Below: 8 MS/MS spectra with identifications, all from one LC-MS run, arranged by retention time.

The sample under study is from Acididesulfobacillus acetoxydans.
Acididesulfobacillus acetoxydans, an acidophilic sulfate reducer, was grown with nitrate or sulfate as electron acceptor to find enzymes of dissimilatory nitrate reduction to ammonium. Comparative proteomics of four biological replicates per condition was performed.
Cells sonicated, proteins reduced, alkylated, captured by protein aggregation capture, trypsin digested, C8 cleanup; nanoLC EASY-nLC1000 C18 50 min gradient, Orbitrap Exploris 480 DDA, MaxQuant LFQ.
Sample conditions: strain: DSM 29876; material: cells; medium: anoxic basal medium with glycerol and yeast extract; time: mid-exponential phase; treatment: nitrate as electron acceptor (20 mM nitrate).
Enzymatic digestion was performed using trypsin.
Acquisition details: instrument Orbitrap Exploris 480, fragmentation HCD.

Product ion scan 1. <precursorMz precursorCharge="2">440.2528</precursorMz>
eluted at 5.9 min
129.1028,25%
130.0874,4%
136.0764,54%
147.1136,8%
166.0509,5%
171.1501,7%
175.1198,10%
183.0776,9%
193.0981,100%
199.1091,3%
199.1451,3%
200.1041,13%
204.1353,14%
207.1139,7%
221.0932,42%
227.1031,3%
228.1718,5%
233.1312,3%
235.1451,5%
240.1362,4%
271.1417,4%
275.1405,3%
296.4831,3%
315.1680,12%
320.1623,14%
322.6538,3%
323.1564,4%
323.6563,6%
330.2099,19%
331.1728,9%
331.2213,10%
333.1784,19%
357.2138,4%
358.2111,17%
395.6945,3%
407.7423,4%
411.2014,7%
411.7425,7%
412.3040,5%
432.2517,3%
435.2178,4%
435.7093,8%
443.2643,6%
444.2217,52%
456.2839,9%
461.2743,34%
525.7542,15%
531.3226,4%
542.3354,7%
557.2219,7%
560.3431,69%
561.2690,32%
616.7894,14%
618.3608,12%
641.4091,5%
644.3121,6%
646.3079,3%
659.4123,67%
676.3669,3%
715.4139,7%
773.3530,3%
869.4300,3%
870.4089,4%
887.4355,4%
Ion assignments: 147.11: y1, 204.14: y2, 333.18: y3, 461.27: y4, 560.34: y5, 659.41: y6, 330.21: y6++, 411.74: y7++, 221.09: b2, 320.16: b3, 676.37: b6, 129.10: y1-H2O, 130.09: y1-NH3, 315.17: y3-H2O, 443.26: y4-H2O, 542.34: y5-H2O, 193.10: a2, 171.15: internal VV-CO, 199.15: internal VV, 228.17: internal VK, 357.21: internal VKE, 456.28: internal VVKE, 136.08: imm. Y
Putative IDs:
- GYVVKEGK, probability 99%

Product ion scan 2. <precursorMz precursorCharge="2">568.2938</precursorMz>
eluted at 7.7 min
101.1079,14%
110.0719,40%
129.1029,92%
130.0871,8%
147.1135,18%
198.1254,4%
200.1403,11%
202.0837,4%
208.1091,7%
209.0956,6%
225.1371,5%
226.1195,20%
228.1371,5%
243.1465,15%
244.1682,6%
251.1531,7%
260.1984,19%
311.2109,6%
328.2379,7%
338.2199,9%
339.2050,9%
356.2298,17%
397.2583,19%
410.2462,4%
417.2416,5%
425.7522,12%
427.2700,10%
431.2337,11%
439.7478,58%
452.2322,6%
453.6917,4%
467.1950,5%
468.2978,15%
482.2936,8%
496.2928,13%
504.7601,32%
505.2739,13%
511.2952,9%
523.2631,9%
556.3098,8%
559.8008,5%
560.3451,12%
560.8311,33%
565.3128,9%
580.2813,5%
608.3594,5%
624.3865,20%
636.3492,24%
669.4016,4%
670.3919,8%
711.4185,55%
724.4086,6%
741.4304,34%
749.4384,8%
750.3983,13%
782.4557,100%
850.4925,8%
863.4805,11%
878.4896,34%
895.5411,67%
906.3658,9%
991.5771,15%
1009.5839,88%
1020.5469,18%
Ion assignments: 147.11: y1, 244.17: y2, 556.31: y5, 669.40: y6, 467.20: b4, 580.28: b5, 129.10: y1-H2O, 130.09: y1-NH3, 101.11: imm. K, 110.07: imm. H
Putative IDs:
- AEEHLPNTPK, probability 90%

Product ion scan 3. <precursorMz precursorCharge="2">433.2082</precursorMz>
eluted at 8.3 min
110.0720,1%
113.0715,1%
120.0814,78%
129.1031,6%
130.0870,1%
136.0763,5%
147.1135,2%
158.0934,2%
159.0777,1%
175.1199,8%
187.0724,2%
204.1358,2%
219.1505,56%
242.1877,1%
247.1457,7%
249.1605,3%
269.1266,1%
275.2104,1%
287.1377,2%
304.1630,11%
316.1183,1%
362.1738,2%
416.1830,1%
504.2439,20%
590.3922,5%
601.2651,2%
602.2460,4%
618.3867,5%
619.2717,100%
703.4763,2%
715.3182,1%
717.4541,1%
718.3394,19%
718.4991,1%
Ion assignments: 175.12: y1, 304.16: y2, 504.24: y4, 619.27: y5, 718.34: y6, 247.15: b2, 362.17: b3, 158.09: y1-NH3, 287.14: y2-NH3, 416.18: y3-NH3, 601.27: y5-H2O, 602.25: y5-NH3, 219.15: a2, 159.08: internal DA-CO, 187.07: internal DA, 316.12: internal DAE, 120.08: imm. F
Putative IDs:
- FVDAEER, probability 99%

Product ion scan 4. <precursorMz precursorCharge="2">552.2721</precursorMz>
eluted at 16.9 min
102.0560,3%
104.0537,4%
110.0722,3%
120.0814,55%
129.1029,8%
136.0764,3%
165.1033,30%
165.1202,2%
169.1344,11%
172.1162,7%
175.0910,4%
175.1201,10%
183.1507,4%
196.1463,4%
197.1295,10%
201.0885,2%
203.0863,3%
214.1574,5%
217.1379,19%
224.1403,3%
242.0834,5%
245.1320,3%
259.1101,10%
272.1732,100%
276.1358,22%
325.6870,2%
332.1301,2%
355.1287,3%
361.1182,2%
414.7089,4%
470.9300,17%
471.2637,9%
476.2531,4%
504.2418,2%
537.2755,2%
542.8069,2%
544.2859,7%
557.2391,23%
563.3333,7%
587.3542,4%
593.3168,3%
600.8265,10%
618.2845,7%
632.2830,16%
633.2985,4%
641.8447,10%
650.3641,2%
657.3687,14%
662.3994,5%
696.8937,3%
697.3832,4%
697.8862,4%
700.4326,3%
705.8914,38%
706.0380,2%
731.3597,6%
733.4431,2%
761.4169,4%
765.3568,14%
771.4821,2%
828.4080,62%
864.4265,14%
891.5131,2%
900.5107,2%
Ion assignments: 175.12: y1, 272.17: y2, 632.28: y6, 731.36: y7, 828.41: y8, 414.71: y8++, 276.14: b2, 259.11: b2-NH3, 169.13: internal PV-CO, 197.13: internal PV, 361.12: internal GGMD, 557.24: internal PVGGMD, 104.05: imm. M, 120.08: imm. F
Putative IDs:
- FQPVGGMDPR, probability 99%

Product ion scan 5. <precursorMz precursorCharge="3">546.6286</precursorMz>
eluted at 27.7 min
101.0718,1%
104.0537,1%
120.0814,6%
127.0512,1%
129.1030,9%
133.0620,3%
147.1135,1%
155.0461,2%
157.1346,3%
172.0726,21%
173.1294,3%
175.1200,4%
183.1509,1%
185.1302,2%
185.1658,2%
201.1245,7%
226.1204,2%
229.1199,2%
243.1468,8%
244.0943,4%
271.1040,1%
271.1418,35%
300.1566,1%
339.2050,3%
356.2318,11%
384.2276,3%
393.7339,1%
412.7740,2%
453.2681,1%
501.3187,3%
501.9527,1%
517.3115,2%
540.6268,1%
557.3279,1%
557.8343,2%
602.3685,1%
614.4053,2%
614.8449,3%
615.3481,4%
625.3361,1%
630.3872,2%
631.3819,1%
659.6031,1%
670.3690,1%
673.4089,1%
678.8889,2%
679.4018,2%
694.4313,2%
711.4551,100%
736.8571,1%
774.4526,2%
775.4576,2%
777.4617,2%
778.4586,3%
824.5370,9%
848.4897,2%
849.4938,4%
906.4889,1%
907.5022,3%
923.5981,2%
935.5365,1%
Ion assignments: 147.11: y1, 679.40: y6, 229.12: b2, 300.16: b3, 129.10: y1-H2O, 775.46: y7-NH3, 453.27: y8-H2O++, 625.34: y12-H2O++, 201.12: a2, 540.63: precursor-H2O+++, 104.05: imm. M, 120.08: imm. F
Putative IDs:
- DLAAEGGTMLFVGTKK, probability 90%

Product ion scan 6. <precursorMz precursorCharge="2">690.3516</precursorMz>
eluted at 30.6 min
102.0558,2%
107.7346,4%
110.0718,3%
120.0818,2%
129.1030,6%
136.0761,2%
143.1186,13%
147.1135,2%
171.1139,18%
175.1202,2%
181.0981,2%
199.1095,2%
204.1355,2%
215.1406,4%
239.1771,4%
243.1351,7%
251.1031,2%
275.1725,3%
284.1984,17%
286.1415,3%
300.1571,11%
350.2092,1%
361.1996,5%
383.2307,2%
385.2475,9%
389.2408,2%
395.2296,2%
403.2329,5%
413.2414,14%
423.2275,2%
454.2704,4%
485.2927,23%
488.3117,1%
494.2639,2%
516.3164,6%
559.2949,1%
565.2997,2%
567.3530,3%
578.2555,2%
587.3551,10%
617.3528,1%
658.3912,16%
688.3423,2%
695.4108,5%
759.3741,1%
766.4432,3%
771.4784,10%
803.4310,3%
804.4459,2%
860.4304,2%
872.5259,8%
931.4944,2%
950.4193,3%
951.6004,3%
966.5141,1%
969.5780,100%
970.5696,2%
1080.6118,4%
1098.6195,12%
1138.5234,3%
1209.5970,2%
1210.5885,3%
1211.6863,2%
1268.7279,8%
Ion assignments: 147.11: y1, 389.24: y3, 488.31: y4, 617.35: y5, 803.43: y6, 931.49: y7, 1209.60: y9, 171.11: b2, 286.14: b3, 129.10: y1-H2O, 143.12: a2, 102.06: imm. E, 136.08: imm. Y
Putative IDs:
- GIDYQWEVLEK, probability 90%

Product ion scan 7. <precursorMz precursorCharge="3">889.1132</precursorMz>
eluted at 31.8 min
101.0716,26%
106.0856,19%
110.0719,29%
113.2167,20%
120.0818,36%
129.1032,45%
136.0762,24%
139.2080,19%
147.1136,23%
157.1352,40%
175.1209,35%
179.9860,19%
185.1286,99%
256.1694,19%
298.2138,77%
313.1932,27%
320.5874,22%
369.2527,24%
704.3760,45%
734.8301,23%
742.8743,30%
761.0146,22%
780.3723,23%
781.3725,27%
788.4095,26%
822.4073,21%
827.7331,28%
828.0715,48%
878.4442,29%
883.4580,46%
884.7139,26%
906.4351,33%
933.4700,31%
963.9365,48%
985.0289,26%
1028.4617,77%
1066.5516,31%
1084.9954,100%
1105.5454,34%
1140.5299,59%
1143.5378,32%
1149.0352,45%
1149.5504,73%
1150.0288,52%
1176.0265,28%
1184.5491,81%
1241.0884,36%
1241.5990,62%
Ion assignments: 147.11: y1, 704.38: y6, 781.37: y14++, 906.44: y16++, 963.94: y17++, 1028.46: y18++, 1085.00: y19++, 1149.04: y20++, 1184.55: y21++, 1241.09: y22++, 827.73: y22+++, 185.13: b2, 298.21: b3, 369.25: b4, 742.87: b13++, 129.10: y1-H2O, 1140.53: y20-NH3++, 1176.03: y21-NH3++, 157.14: a2, 101.07: imm. Q, 110.07: imm. H, 120.08: imm. F, 136.08: imm. Y, 828.07: y22+++ isotope, 1241.60: y22++ isotope
Putative IDs:
- LALAQLEDSYRHSDFGGTPLSEMK, probability 90%

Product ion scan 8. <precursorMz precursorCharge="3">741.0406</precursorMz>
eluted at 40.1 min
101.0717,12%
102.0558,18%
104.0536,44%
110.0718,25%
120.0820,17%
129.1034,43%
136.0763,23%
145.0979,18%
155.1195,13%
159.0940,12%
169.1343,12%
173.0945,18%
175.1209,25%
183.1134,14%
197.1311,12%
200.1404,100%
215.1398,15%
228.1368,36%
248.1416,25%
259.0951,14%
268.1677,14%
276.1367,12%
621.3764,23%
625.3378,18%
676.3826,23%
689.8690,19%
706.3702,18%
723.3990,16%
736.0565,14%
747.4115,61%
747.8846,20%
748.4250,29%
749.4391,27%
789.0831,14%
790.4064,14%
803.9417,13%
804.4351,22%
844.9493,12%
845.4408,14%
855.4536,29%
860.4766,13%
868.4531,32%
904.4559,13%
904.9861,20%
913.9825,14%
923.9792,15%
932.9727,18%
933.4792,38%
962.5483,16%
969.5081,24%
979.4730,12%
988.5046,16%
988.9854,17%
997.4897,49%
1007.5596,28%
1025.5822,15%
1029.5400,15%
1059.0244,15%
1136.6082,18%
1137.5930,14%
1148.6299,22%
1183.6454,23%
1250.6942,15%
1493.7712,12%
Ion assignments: 175.12: y1, 621.38: y5, 1007.56: y8, 1136.61: y9, 625.34: y10++, 689.87: y11++, 1493.77: y12, 803.94: y13++, 868.45: y14++, 932.97: y15++, 997.49: y16++, 228.14: b2, 923.98: y15-H2O++, 988.50: y16-H2O++, 988.99: y16-NH3++, 200.14: a2, 102.06: imm. E, 120.08: imm. F, 933.48: y15++ isotope
Putative IDs:
- NLEEELDELEEEKSFVLR, probability 99%